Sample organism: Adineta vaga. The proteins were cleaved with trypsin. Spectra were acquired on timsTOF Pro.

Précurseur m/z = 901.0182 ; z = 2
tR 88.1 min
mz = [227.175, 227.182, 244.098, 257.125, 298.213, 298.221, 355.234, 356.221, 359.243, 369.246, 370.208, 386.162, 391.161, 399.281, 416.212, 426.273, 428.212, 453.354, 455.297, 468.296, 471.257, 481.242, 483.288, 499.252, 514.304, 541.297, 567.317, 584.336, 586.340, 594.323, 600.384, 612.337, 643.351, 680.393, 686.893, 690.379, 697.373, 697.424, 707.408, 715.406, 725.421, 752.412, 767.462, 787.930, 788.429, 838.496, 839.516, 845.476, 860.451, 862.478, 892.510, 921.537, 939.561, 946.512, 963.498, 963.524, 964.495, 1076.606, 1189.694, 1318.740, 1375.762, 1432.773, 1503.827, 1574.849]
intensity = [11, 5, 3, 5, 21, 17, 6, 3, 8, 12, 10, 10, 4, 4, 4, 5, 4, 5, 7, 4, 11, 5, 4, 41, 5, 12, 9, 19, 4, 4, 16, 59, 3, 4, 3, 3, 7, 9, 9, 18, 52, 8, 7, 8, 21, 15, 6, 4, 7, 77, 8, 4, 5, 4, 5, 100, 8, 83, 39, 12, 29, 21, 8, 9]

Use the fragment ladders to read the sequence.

The precursor, m/z 901.0182 with charge state 2+, has neutral mass 1800.022 Da.

Starting from water plus a proton (19.018), the y series reads from the C-terminus:
y? 359.243: +340.225 = an open gap
y? 600.384: +241.141 = a gap that may be L/I + Q (this step gives no order)
y? 715.406: +115.022 = D
y? 862.478: +147.072 = F
y? 963.524: +101.046 = T
y? 1076.606: +113.082 = L/I
y? 1189.694: +113.088 = L/I
y? 1318.740: +129.046 = E
y? 1375.762: +57.022 = G
y? 1432.773: +57.011 = G
y? 1503.827: +71.054 = A
y? 1574.849: +71.022 = A
Interval from the last y ion to the full peptide (MH+): 226.18 = a mass that would fit L/I + L/I

b ions, from the N-terminus, starting at a proton (1.007):
b2 227.175: +226.168 = a mass that would fit L/I + L/I
b3 298.213: +71.038 = A
b4 369.246: +71.033 = A
b5 426.273: +57.027 = G
b6 483.288: +57.015 = G
b7 612.337: +129.049 = E
b8 725.421: +113.084 = L/I
b9 838.496: +113.075 = L/I
b10 939.561: +101.065 = T

These singly charged ions give only part of the sequence: <226.168>AAGGELLTFD<241.141><340.225>. Read L as L or I.

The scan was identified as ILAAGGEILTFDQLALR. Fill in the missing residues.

IL weighs 226.168, for the gap of 226.168.
QL weighs 241.143, for the gap of 241.141.
ALR weighs 340.222, for the gap of 340.225.
Its calculated mass is 1800.015 Da, and the precursor gives 1800.022.

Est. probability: 99%
Fragment assignments: 359.24 y3 +ALR; 600.38 y5 +QL; 715.41 y6 +D; 862.48 y7 +F; 963.52 y8 +T; 1076.61 y9 +L; 1189.69 y10 +I; 1318.74 y11 +E; 1375.76 y12 +G; 1432.77 y13 +G; 1503.83 y14 +A; 752.41 y14++; 1574.85 y15 +A; 787.93 y15++; 227.18 b2 +IL; 298.21 b3 +A; 369.25 b4 +A; 426.27 b5 +G; 483.29 b6 +G; 612.34 b7 +E; 725.42 b8 +I; 838.50 b9 +L; 939.56 b10 +T; 455.30 y4-NH3; 946.51 y8-NH3; 586.34 y10-H2O++; 594.32 b7-H2O; 707.41 b8-H2O; 921.54 b10-H2O; 584.34 a7; 697.42 a8; 892.51 precursor-NH3++; 257.13 internal-AAGG; 356.22 internal-EIL; 391.16 internal-FDQ; 428.21 internal-DQLA